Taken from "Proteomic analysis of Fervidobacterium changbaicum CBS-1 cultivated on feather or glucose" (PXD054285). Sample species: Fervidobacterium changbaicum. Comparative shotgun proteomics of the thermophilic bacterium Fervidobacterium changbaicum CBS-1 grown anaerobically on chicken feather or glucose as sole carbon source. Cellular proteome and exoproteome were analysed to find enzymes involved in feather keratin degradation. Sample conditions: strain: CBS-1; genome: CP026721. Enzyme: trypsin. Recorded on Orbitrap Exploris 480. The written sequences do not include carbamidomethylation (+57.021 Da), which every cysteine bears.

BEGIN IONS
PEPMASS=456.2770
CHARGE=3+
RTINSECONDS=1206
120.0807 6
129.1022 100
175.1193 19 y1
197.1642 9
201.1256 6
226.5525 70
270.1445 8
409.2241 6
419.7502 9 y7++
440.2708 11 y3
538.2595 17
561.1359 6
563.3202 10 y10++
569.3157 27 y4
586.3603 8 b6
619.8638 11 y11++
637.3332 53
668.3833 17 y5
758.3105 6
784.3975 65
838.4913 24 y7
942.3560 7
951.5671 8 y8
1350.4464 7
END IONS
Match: KLSSLGLVEHKR 0.99
Formula: C60H107N19O17; Theoretical neutral mass: 1365.8092 Da; Error: -0.0 ppm; Explained intensity: 28%; Backbone bonds with an ion: 9 of 11; Measured neutral mass: 1365.809 Da; Order not shown by the fragments: H10-K11